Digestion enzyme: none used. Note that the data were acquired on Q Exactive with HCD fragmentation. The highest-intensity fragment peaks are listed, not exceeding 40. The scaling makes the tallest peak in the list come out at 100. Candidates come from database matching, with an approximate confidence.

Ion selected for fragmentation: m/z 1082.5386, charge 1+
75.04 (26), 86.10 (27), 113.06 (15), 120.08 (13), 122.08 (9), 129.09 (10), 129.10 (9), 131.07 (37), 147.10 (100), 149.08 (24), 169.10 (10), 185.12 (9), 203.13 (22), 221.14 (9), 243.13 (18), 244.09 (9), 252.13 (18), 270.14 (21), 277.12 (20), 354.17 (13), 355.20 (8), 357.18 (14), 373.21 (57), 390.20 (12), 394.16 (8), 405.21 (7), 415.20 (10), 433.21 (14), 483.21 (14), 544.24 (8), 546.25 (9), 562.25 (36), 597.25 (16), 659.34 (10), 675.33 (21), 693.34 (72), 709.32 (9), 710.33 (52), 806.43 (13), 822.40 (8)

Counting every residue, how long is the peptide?
9 residues in total.

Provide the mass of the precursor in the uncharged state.
1081.531 Da. Working: subtract the proton mass 1.00728 from the m/z, then multiply by 1.

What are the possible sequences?
- FELPATYEI 99%

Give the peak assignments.
693.34 (y6); 562.25 (int PATYE); 86.10 (imm L/I); 675.33 (y6-H2O); 270.14 (int PAT); 277.12 (b2); 252.13 (int PAT-H2O); 243.13 (y2-H2O); 433.21 (int PATY); 806.43 (y7); 120.08 (imm F); 390.20 (b3); 659.34 (b6); 822.40 (b7); 394.16 (int TYE)

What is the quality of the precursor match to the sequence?
The expected m/z is 1082.5405, making the error -1.7 ppm.

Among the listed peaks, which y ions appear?
y6 and y7.

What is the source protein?
Polyamine-transporting ATPase 13A3 (ATP13A3, Q9H7F0), residues 612 to 620.